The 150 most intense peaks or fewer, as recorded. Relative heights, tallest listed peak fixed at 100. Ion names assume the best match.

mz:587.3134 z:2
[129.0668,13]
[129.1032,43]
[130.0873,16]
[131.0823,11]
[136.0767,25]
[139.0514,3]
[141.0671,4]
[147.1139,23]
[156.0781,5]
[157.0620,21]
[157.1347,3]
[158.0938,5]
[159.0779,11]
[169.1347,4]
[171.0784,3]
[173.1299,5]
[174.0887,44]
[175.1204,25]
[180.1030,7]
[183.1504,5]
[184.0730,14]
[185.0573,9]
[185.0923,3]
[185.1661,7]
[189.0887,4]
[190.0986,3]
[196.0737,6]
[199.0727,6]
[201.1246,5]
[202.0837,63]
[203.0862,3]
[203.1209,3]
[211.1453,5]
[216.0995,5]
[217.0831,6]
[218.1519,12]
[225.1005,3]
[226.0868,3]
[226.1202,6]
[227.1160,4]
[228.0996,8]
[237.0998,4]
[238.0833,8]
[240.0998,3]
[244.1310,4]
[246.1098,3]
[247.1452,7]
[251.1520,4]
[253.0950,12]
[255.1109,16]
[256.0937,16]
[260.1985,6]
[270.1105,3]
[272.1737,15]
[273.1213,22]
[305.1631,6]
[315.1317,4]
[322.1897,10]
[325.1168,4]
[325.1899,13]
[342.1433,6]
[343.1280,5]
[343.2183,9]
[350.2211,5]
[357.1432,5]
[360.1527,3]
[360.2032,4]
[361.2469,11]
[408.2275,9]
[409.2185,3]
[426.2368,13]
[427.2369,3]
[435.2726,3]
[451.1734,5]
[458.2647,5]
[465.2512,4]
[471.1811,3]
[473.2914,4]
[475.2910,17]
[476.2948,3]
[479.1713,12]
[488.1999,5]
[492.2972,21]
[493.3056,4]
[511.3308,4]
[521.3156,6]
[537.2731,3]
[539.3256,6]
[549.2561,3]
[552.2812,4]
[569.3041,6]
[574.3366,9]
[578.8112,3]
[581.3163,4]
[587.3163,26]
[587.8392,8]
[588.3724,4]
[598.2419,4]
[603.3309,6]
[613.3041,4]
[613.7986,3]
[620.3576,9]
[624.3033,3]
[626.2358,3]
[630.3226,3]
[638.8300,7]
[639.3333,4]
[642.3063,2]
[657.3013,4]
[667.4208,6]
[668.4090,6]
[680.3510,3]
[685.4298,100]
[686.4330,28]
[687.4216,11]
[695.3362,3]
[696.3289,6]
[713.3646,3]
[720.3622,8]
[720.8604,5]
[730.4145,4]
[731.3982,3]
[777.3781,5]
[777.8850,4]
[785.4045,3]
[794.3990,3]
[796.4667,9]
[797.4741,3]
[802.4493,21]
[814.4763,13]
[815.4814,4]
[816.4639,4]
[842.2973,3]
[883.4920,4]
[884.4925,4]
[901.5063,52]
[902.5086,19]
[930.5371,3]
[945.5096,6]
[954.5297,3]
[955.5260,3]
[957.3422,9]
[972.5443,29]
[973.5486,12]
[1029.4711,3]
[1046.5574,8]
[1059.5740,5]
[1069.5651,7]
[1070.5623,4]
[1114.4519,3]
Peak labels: 147.1139 = y(1) +K, 260.1985 = y(2) +L, 361.2469 = y(3) +T, 475.2910 = y(4) +N, 685.4298 = y(6) +PL, 343.2183 = y(6)^2, 814.4763 = y(7) +E, 901.5063 = y(8) +S, 972.5443 = y(9) +A, 1059.5740 = y(10) +S, 202.0837 = b(2) +NS, 273.1213 = b(3) +A, 360.1527 = b(4) +S, 129.1032 = y(1)-H2O, 130.0873 = y(1)-NH3, 458.2647 = y(4)-NH3, 667.4208 = y(6)-H2O, 668.4090 = y(6)-NH3, 796.4667 = y(7)-H2O, 883.4920 = y(8)-H2O, 954.5297 = y(9)-H2O, 184.0730 = b(2)-H2O, 185.0573 = b(2)-NH3, 255.1109 = b(3)-H2O, 256.0937 = b(3)-NH3, 342.1433 = b(4)-H2O, 343.1280 = b(4)-NH3, 174.0887 = a(2), 587.3163 = prec^2, 131.0823 = int(SA-CO), 141.0671 = int(SA-H2O), 159.0779 = int(SA), 183.1504 = int(PL-CO), 189.0887 = int(SE-CO), 199.0727 = int(SE-H2O), 211.1453 = int(PL), 216.0995 = int(NT), 217.0831 = int(SE), 228.0996 = int(SAS-H2O), 246.1098 = int(SAS), 325.1899 = int(PLN), 426.2368 = int(PLNT), 539.3256 = int(PLNTL), 203.0862 = b(2) 13C, 427.2369 = int(PLNT) 13C, 476.2948 = y(4) 13C, 686.4330 = y(6) 13C, 797.4741 = y(7)-H2O 13C, 815.4814 = y(7) 13C, 884.4925 = y(8)-H2O 13C, 902.5086 = y(8) 13C, 955.5260 = y(9)-H2O 13C, 973.5486 = y(9) 13C
Ranked matches:
1. NSASEPLNTLK, probability 99%
Calculated monoisotopic mass: 1172.6037 Da; Precursor mass error: +7.3 ppm; Intensity explained: 57%; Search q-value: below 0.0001; Organism: Bombyx mori; Neutral mass: 1172.612 Da
Another precursor seems to contribute: VIHDSQNNYDREQQQGLFR [z=4] - 175.1204 = y(1), 322.1897 = y(2), 350.2211 = b(3), 435.2726 = y(3), 465.2512 = b(4), 492.2972 = y(4), 552.2812 = b(5), 620.3576 = y(5)

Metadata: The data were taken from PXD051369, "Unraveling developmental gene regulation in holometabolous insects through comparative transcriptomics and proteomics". Species: Bombyx mori. For digestion, trypsin was used. The mass spectrometer used was Orbitrap Exploris 480, with HCD as the fragmentation method.